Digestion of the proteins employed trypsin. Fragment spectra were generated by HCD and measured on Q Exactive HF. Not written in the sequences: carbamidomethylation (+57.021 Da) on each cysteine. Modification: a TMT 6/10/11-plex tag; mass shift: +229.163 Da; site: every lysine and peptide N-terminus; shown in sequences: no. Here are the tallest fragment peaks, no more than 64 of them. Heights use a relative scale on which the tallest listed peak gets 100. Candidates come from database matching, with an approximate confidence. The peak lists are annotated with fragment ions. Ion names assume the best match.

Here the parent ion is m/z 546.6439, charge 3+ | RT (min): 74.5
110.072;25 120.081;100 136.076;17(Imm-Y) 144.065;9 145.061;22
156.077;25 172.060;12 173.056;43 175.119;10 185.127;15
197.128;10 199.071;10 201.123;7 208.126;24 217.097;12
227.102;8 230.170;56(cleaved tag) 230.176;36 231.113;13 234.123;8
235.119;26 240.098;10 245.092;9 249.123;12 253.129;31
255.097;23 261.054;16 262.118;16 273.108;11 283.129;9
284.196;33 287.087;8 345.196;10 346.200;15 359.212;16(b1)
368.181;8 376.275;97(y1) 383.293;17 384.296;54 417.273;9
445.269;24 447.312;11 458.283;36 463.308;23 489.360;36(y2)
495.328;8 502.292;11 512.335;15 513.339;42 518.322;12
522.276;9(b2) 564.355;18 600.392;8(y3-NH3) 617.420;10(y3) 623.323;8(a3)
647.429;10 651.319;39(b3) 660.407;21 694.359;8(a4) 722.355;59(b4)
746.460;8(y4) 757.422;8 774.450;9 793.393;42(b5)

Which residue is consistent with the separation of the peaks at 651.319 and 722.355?
A gap of 71.036 fits alanine (A), residue mass 71.037.

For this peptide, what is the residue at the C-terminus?
K = lysine.

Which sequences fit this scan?
EYEAAVEQLK (0.99)